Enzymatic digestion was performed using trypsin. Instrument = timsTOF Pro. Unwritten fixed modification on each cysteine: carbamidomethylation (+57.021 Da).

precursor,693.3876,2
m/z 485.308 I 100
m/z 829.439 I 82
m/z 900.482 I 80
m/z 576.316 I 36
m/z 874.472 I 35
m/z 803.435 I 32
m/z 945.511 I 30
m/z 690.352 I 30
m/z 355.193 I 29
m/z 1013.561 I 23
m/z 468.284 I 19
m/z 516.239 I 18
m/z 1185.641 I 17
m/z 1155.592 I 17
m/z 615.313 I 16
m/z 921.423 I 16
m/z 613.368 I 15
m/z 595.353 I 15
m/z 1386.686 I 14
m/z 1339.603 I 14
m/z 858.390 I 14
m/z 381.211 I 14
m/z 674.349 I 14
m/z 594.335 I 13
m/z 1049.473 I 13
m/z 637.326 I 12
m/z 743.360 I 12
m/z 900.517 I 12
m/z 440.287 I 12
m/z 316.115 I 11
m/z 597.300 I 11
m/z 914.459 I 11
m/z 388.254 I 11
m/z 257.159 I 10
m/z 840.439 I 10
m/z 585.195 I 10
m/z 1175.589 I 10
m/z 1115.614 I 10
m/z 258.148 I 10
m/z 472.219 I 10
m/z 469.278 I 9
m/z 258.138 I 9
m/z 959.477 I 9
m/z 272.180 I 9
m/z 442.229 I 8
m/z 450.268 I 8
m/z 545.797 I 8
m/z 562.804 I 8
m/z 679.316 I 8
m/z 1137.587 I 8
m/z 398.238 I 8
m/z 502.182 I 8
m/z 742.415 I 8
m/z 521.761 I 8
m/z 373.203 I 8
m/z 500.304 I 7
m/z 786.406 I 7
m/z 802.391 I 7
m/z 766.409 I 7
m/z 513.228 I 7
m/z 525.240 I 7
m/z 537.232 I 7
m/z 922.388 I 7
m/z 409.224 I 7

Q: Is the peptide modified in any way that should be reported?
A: No reportable modification.

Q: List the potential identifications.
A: SLATLASEQPIQK, high

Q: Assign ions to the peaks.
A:
y(3) +IQK	388.254
y(4) +P	485.308
y(5) +Q	613.368
y(6) +E	742.415
y(7) +S	829.439
y(8) +A	900.482
y(9) +L	1013.561
y(11) +AT	1185.641
b(4)	373.203
y(2)-H2O	257.159
y(2)-NH3	258.148
y(8)-NH3(2+)	442.229
b(4)-H2O	355.193
b(5)-H2O	468.284
Probable co-eluting peptide: LVNDAALNSLSNR, charge 2, m/z 693.87; its peaks: y(6) 690.352, y(7) 803.435, y(8) 874.472, y(9) 945.511